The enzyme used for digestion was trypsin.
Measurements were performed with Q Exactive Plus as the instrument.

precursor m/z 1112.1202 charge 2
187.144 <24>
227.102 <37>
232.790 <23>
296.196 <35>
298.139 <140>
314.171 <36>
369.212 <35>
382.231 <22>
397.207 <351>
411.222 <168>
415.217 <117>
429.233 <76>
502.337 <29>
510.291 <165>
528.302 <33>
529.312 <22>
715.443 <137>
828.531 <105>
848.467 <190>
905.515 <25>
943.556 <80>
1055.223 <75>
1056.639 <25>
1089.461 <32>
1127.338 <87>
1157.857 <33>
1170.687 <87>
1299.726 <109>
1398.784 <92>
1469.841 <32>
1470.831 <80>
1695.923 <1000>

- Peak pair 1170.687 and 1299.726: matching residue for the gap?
  The residue mass of glutamate (E) is 129.043, which matches the gap of 129.039.

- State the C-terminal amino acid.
  The residue is arginine (R).

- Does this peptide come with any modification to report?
  None.

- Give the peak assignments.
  {"y4": 502.337, "y7": 715.443, "y8": 828.531, "y9": 943.556, "y10": 1056.639, "y11": 1170.687, "y12": 1299.726, "y13": 1398.784, "y14": 1469.841, "y16": 1695.923, "y16(2+)": 848.467, "b3": 314.171, "b4": 415.217, "b5": 528.302, "b4-H2O": 397.207, "b5-H2O": 510.291, "PE internal": 227.102, "PEA internal": 298.139, "IPEA internal": 411.222, "DVTI internal": 429.233}

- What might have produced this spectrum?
  1. VDVTIPEAVENIDIGGVTLLR (0.99)